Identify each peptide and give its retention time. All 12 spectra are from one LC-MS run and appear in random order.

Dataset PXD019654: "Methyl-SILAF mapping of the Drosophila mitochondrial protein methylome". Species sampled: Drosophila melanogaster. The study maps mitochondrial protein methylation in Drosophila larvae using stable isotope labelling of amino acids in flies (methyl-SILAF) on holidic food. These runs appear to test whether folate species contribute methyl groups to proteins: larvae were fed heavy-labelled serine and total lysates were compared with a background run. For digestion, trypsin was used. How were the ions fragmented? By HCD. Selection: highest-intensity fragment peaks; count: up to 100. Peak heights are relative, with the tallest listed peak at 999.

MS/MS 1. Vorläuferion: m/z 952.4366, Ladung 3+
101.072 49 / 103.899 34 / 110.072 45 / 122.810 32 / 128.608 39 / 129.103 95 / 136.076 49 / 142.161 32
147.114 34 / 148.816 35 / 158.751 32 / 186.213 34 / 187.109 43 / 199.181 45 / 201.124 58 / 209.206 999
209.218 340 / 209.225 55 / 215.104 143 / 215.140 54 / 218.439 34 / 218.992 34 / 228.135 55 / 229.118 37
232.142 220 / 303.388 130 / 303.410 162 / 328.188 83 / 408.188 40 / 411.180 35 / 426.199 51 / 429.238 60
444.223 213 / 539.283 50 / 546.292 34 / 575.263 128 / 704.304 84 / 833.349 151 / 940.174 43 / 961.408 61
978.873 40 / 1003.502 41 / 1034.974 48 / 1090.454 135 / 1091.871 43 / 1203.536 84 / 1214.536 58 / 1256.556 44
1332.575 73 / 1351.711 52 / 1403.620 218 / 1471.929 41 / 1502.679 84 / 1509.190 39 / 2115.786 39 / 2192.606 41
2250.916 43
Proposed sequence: VDLTNDEGVSWHVAELEQEEMPDGR
Assignment confidence: very high
Ion assignments: {"101.072": "Q immonium", "110.072": "H immonium", "187.109": "a2", "215.104": "b2", "232.142": "y2", "328.188": "b3", "411.180": "internal SWH", "429.238": "b4", "444.223": "y4", "575.263": "y5", "704.304": "y6", "833.349": "y7", "961.408": "y8", "1034.974": "y18++", "1090.454": "y9", "1203.536": "y10", "1332.575": "y11", "1403.620": "y12", "1502.679": "y13"}
Eluted at 119.0 min

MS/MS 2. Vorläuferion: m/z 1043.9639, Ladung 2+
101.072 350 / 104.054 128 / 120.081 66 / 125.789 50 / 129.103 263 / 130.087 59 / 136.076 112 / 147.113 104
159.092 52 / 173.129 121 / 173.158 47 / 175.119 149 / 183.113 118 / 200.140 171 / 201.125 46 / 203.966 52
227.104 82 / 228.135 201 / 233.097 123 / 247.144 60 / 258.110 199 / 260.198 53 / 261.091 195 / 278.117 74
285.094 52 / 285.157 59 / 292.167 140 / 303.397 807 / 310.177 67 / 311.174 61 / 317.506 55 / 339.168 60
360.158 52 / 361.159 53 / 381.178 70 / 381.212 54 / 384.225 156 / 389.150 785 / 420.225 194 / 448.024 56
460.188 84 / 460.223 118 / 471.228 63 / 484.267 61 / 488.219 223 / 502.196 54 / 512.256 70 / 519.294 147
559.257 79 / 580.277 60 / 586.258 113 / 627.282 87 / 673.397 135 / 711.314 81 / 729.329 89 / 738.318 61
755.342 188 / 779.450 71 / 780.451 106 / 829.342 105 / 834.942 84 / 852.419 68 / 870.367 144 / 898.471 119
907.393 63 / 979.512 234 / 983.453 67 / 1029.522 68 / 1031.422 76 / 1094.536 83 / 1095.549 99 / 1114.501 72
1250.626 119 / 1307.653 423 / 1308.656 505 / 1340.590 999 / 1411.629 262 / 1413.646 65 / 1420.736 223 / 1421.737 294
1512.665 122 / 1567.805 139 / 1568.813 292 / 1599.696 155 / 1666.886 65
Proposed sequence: MEQVSTAPEMLDQDMAYK
Assignment confidence: very high
Ion assignments: {"101.072": "Q immonium", "104.054": "M immonium", "129.103": "y1-H2O", "130.087": "y1-NH3", "136.076": "Y immonium", "147.113": "y1", "233.097": "a2", "261.091": "b2", "292.167": "y2-H2O", "310.177": "y2", "360.158": "internal MLD", "361.159": "a3", "381.212": "y3", "389.150": "b3", "460.223": "a4", "471.228": "internal PEML", "488.219": "b4", "512.256": "y4", "586.258": "internal PEMLD", "627.282": "y5", "729.329": "b7-H2O", "738.318": "y6-NH3", "755.342": "y6", "870.367": "y7", "983.453": "y8", "1114.501": "y9", "1340.590": "y11", "1411.629": "y12", "1512.665": "y13", "1599.696": "y14"}
Eluted at 106.6 min

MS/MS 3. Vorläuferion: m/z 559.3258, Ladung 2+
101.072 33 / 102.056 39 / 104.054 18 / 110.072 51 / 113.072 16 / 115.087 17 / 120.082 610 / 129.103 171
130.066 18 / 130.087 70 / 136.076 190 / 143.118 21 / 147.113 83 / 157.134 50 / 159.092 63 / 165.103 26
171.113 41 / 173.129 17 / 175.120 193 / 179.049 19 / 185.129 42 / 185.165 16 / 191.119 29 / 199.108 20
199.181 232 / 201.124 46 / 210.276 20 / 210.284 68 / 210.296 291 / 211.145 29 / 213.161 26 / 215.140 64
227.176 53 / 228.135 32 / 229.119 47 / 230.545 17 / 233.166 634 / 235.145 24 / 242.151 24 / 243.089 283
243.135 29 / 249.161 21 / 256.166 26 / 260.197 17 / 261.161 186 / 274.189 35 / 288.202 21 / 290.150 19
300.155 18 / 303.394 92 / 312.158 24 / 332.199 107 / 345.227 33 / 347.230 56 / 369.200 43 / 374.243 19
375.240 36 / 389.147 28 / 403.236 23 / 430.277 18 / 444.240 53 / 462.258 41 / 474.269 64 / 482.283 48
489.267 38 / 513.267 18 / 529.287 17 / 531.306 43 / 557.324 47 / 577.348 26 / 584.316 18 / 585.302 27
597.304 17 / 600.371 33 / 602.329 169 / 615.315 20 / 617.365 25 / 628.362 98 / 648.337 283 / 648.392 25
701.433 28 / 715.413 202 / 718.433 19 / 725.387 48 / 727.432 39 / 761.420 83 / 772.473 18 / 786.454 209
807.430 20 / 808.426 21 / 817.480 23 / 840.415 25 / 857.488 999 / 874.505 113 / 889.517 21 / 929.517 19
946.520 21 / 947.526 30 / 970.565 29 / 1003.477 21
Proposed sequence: FIAALQEAVR
Assignment confidence: very high
Ion assignments: {"101.072": "Q immonium", "102.056": "E immonium", "120.082": "F immonium", "143.118": "internal AV-CO", "157.134": "internal IA-CO", "171.113": "internal AV", "175.120": "y1", "185.129": "internal IA", "233.166": "a2", "242.151": "internal LQ", "256.166": "internal IAA", "261.161": "b2", "274.189": "y2", "300.155": "internal EAV", "332.199": "b3", "345.227": "y3", "375.240": "a4", "403.236": "b4", "474.269": "y4", "584.316": "y5-H2O", "585.302": "y5-NH3", "602.329": "y5", "715.413": "y6", "786.454": "y7", "857.488": "y8", "970.565": "y9"}
Eluted at 98.8 min

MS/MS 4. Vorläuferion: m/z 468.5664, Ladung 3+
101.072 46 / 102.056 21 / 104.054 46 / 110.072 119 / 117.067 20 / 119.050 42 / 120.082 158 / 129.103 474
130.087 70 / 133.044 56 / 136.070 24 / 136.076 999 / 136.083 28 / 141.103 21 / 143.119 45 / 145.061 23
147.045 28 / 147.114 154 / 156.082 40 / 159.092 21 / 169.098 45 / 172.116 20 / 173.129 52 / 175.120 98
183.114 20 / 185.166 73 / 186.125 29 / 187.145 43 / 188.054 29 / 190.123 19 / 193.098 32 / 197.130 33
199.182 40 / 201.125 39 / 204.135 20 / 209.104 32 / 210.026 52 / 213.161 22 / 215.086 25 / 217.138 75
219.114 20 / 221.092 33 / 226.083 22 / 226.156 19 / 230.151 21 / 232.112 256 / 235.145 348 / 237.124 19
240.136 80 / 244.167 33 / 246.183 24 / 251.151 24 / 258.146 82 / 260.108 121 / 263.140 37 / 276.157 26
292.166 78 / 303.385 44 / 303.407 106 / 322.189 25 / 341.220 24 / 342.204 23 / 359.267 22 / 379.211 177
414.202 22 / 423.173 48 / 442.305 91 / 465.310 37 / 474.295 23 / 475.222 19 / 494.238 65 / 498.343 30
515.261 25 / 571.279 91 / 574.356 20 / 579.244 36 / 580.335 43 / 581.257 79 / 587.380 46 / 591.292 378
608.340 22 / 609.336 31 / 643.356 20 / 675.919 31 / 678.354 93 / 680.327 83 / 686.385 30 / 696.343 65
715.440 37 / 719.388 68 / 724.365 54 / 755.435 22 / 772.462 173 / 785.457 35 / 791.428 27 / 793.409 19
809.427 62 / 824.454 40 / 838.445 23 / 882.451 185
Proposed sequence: YVC(+57.02)VYKPDGFR
Assignment confidence: very high
Ion assignments: {"120.082": "F immonium", "133.044": "C(cam) immonium", "136.076": "Y immonium", "175.120": "y1", "235.145": "a2", "263.140": "b2", "322.189": "y2", "379.211": "y3", "423.173": "b3", "494.238": "y4", "571.279": "y9++", "591.292": "y5", "719.388": "y6", "882.451": "y7"}
Eluted at 81.4 min

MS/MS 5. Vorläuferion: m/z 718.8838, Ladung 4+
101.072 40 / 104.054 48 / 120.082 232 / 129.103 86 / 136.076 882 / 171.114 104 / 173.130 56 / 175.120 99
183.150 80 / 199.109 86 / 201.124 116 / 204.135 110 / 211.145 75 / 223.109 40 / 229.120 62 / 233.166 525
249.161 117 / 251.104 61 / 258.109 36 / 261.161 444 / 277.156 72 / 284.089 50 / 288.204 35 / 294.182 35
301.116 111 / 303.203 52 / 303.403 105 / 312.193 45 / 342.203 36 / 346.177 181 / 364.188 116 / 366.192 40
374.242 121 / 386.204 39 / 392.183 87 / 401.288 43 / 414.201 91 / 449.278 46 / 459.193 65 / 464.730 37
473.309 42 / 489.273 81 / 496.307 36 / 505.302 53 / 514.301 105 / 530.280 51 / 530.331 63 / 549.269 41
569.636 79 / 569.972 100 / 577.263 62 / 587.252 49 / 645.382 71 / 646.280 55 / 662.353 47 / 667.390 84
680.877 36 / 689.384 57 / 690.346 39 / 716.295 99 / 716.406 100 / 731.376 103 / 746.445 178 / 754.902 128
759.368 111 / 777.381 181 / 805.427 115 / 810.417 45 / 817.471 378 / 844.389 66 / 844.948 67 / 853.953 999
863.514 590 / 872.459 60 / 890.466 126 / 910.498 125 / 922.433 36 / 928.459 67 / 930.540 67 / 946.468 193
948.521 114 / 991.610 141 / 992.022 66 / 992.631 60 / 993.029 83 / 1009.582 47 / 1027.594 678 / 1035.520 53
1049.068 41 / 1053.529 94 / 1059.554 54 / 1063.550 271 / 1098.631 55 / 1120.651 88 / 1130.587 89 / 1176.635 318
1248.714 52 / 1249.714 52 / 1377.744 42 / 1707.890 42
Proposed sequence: ISYLGQDLYIPTMEQEKPVHELIR
Assignment confidence: very high
Ion assignments: {"101.072": "Q immonium", "104.054": "M immonium", "136.076": "Y immonium", "171.114": "internal LG", "173.130": "a2", "175.120": "y1", "183.150": "internal IP-CO", "201.124": "b2", "211.145": "internal IP", "223.109": "internal SY-CO", "229.120": "internal DL", "249.161": "internal YL-CO", "251.104": "internal SY", "258.109": "internal EQ", "277.156": "internal YL", "288.204": "y2", "301.116": "internal GQD", "346.177": "b3-H2O", "364.188": "b3", "386.204": "internal QEK", "392.183": "internal DLY", "401.288": "y3", "414.201": "internal LGQD", "459.193": "internal PTME", "496.307": "y8++", "530.331": "y4", "569.636": "y14+++", "569.972": "y14+++ M+1", "587.252": "internal PTMEQ", "662.353": "b6", "667.390": "y5", "689.384": "y11++", "716.295": "internal PTMEQE", "754.902": "y12++", "759.368": "b7-H2O", "777.381": "b7", "805.427": "y13++", "844.948": "y14-H2O++", "853.953": "y14++", "863.514": "y7", "872.459": "b8-H2O", "890.466": "b8", "910.498": "y15++", "991.610": "y8", "992.022": "y16++", "1035.520": "b9-H2O", "1053.529": "b9", "1120.651": "y9", "1248.714": "y10", "1249.714": "y10 M+1", "1377.744": "y11"}
Likely also present: TPIGSFQSQLAPLTATQLGAR, 3+, precursor 719.73. Ions: b2 199.109, b3 312.193, y7 716.406, b7 731.376, y9 930.540, b9 946.468, y10 1027.594, b10 1059.554, y11 1098.631, b11 1130.587
Eluted at 125.2 min

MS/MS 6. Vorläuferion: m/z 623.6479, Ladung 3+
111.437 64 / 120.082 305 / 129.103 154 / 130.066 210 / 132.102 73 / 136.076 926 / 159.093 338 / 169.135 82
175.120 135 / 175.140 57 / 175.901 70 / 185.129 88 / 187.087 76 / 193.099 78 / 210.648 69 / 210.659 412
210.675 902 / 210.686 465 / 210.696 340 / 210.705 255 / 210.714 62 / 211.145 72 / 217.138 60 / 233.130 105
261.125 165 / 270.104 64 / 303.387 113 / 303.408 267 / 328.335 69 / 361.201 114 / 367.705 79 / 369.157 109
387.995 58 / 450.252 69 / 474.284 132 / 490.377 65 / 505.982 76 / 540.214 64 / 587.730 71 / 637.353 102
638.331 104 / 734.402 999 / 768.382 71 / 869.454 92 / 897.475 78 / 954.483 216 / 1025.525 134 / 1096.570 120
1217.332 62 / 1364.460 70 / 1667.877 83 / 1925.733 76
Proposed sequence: EAWLSWAAGYPYIWR
Assignment confidence: very high
Ion assignments: {"136.076": "Y immonium", "159.093": "W immonium", "175.120": "y1", "361.201": "y2", "367.705": "y5++", "369.157": "b3-H2O", "474.284": "y3", "637.353": "y4", "734.402": "y5", "897.475": "y6", "954.483": "y7", "1025.525": "y8", "1096.570": "y9"}
Eluted at 141.9 min

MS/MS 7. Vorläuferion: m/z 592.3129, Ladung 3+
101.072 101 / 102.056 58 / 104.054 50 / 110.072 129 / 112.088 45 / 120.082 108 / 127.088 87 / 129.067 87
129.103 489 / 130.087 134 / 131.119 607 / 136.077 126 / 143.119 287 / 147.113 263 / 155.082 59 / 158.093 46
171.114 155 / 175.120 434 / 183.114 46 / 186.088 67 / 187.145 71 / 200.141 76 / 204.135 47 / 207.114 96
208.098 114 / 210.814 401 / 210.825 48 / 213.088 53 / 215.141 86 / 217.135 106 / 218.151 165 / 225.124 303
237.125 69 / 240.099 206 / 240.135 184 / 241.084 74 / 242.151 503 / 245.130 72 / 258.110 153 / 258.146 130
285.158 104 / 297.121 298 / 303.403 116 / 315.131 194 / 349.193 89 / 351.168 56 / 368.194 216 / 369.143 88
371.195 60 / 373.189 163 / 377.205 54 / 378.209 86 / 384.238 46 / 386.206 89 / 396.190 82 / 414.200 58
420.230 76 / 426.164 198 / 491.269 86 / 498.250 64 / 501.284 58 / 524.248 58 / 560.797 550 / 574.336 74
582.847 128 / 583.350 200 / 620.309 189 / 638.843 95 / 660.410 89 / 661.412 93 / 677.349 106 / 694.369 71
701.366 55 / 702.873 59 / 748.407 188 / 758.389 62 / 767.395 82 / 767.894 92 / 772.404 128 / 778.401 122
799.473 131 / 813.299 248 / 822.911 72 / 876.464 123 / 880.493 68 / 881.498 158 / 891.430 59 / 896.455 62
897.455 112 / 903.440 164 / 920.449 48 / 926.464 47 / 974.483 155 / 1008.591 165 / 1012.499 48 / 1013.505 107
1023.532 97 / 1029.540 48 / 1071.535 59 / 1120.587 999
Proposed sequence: LQEQGVPFQKEAAMAK
Assignment confidence: very high
Ion assignments: {"101.072": "Q immonium", "102.056": "E immonium", "104.054": "M immonium", "120.082": "F immonium", "129.103": "y1-H2O", "130.087": "y1-NH3", "147.113": "y1", "200.141": "y2-H2O", "218.151": "y2", "225.124": "b2-NH3", "242.151": "b2", "285.158": "internal QGV", "297.121": "internal EQG-H2O", "315.131": "internal EQG", "349.193": "y3", "368.194": "internal QKE-H2O", "371.195": "b3", "373.189": "internal PFQ", "386.206": "internal QKE", "414.200": "internal EQGV", "420.230": "y4", "491.269": "y5", "501.284": "internal PFQK", "560.797": "y10++", "620.309": "y6", "638.843": "y12++", "701.366": "internal PFQKEA", "702.873": "y13++", "748.407": "y7", "758.389": "y14-H2O++", "767.395": "y14++", "767.894": "y14++ M+1", "822.911": "y15-NH3++", "876.464": "y8", "1023.532": "y9", "1120.587": "y10"}
Eluted at 81.2 min

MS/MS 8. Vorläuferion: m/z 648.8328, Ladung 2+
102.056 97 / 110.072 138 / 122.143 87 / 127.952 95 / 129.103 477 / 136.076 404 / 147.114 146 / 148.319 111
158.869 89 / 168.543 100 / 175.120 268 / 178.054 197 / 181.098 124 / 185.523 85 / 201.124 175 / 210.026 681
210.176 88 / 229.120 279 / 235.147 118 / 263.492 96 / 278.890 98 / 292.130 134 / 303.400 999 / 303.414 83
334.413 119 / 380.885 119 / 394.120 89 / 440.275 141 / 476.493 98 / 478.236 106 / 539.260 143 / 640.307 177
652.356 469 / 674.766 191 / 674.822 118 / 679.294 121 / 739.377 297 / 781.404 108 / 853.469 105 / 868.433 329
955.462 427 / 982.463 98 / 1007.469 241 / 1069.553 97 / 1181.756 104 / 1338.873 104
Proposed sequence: IDLSSEPDKHR
Assignment confidence: very high
Ion assignments: {"102.056": "E immonium", "110.072": "H immonium", "175.120": "y1", "201.124": "a2", "229.120": "b2", "440.275": "y3", "478.236": "y8++", "652.356": "y5", "781.404": "y6", "868.433": "y7", "955.462": "y8"}
Eluted at 52.5 min

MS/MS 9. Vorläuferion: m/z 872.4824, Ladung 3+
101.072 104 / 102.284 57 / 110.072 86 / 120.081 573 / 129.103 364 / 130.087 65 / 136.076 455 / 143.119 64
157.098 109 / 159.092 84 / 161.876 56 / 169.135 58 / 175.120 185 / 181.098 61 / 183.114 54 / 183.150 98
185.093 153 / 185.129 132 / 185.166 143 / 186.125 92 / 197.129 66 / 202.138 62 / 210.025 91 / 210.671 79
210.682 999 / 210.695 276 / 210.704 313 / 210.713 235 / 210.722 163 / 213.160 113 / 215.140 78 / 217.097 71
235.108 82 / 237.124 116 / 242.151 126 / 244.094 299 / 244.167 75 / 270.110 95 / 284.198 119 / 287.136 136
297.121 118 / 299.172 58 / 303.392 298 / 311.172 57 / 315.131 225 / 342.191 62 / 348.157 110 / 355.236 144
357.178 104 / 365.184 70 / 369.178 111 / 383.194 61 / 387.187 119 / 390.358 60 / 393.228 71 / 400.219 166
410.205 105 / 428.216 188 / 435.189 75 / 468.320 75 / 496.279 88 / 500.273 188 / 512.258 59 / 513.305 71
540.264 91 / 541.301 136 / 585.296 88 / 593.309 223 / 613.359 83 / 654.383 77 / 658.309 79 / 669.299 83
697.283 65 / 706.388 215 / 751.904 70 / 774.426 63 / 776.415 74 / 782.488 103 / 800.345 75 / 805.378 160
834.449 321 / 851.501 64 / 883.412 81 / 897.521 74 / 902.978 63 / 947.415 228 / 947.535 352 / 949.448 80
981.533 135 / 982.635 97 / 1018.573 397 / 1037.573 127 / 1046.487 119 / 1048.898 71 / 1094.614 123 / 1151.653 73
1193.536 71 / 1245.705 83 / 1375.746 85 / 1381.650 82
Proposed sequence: ADGALLLMEAKKENIALQLEAAFR
Assignment confidence: very high
Ion assignments: {"101.072": "Q immonium", "120.081": "F immonium", "175.120": "y1", "242.151": "internal GAL", "244.094": "b3", "287.136": "a4", "297.121": "b4-H2O", "299.172": "internal NIA", "315.131": "b4", "355.236": "internal LQL", "357.178": "internal ENI", "393.228": "y3", "400.219": "a5", "410.205": "b5-H2O", "428.216": "b5", "513.305": "a6", "541.301": "b6", "593.309": "y5", "654.383": "b7", "706.388": "y6", "834.449": "y7", "947.535": "y8", "981.533": "y17++", "1018.573": "y9", "1094.614": "y19++", "1245.705": "y11"}
Eluted at 137.8 min

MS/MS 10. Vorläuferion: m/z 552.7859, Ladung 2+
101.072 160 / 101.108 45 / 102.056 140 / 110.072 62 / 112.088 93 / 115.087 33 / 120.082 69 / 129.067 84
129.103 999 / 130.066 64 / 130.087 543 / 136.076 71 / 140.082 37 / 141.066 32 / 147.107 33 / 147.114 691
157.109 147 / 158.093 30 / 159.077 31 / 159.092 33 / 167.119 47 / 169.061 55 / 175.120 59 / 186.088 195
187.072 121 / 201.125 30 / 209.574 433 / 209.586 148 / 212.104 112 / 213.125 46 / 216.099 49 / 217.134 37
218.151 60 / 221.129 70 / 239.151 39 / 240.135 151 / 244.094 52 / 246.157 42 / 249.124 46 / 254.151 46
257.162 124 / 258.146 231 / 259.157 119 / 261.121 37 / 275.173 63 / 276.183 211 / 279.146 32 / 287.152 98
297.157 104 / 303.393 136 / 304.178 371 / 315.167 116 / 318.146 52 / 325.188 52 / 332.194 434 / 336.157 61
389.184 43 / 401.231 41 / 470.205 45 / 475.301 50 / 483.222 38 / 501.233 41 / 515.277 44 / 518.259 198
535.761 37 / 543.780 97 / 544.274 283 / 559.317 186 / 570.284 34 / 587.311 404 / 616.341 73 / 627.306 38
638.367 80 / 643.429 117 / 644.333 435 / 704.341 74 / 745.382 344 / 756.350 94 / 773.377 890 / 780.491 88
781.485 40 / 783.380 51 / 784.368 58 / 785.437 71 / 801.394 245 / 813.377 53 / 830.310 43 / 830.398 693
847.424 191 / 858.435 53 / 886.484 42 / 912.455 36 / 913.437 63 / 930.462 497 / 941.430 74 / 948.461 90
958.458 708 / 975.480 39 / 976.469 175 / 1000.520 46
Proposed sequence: RFPWGEGQK
Assignment confidence: very high
Ion assignments: {"101.072": "Q immonium", "101.108": "K immonium", "102.056": "E immonium", "112.088": "R-NH3 immonium", "120.082": "F immonium", "129.103": "y1-H2O", "130.087": "y1-NH3", "147.114": "y1", "158.093": "internal GQ-CO", "159.077": "internal GE-CO", "159.092": "W immonium", "169.061": "internal GE-H2O", "186.088": "internal GQ", "187.072": "internal GE", "244.094": "internal GEG", "257.162": "y2-H2O", "258.146": "y2-NH3", "275.173": "y2", "276.183": "a2", "287.152": "b2-NH3", "304.178": "b2", "315.167": "y3-NH3", "332.194": "y3", "401.231": "b3", "470.205": "internal PWGE", "501.233": "y5-NH3", "518.259": "y5", "543.780": "p-H2O++", "544.274": "p-NH3++", "559.317": "a4", "570.284": "b4-NH3", "587.311": "b4", "616.341": "a5", "627.306": "b5-NH3", "644.333": "b5", "704.341": "y6", "745.382": "a6", "756.350": "b6-NH3", "773.377": "b6", "783.380": "y7-H2O", "784.368": "y7-NH3", "801.394": "y7", "813.377": "b7-NH3", "830.398": "b7", "930.462": "a8", "941.430": "b8-NH3", "948.461": "y8", "958.458": "b8"}
Eluted at 78.8 min

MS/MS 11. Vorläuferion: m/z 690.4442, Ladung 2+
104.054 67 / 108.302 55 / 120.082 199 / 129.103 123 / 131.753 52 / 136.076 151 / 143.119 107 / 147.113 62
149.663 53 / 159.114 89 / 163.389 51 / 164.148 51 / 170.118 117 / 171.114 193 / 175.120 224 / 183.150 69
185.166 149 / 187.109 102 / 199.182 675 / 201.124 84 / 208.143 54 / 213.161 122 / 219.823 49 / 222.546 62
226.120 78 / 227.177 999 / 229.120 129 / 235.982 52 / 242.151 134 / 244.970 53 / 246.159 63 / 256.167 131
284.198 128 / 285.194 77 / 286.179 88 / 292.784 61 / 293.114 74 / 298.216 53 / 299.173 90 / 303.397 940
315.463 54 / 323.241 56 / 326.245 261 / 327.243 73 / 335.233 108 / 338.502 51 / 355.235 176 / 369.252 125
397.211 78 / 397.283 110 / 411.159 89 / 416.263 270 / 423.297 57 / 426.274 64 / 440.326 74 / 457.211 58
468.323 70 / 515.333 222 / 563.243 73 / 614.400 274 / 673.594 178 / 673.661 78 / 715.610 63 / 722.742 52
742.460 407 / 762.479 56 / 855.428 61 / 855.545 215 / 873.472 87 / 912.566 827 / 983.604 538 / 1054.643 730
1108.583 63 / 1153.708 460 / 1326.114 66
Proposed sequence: LLVAAGLQVVGLAR
Assignment confidence: very high
Ion assignments: {"143.119": "internal VA-CO", "171.114": "internal VA", "175.120": "y1", "185.166": "internal LV-CO", "199.182": "a2", "213.161": "internal LV", "227.177": "b2", "242.151": "internal LQ", "246.159": "y2", "256.167": "internal VVG", "284.198": "internal LVA", "299.173": "internal GLQ", "326.245": "b3", "355.235": "internal LVAA", "369.252": "internal VVGL", "397.283": "b4", "416.263": "y4", "440.326": "a5", "468.323": "b5", "515.333": "y5", "614.400": "y6", "742.460": "y7", "855.545": "y8", "912.566": "y9", "983.604": "y10", "1054.643": "y11", "1153.708": "y12"}
Eluted at 133.1 min

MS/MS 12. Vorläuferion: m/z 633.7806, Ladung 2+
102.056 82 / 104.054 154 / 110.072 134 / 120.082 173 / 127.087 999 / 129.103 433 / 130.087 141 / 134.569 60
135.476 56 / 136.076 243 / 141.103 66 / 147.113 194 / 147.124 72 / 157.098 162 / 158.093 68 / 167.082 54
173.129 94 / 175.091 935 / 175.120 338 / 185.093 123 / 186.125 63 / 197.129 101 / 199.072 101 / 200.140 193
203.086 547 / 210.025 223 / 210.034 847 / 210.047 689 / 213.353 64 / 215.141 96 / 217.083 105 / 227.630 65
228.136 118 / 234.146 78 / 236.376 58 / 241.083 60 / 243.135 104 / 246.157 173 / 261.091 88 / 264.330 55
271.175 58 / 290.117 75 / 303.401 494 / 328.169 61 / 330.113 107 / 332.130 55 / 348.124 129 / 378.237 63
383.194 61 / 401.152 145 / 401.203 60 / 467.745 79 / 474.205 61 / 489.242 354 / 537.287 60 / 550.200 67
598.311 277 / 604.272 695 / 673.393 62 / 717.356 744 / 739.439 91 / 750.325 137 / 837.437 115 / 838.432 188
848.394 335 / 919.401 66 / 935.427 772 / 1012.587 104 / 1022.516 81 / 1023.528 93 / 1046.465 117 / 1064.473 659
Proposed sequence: AMESMIDNEAR
Assignment confidence: very high
Ion assignments: {"102.056": "E immonium", "104.054": "M immonium", "158.093": "y1-NH3", "175.091": "a2", "175.120": "y1", "199.072": "internal ES-H2O", "203.086": "b2", "217.083": "internal ES", "246.157": "y2", "261.091": "internal ME", "330.113": "internal MES-H2O", "332.130": "b3", "348.124": "internal MES", "401.152": "b4-H2O", "474.205": "internal MIDN", "489.242": "y4", "550.200": "b5", "604.272": "y5", "717.356": "y6", "848.394": "y7", "935.427": "y8", "1046.465": "y9-H2O", "1064.473": "y9"}
Eluted at 73.9 min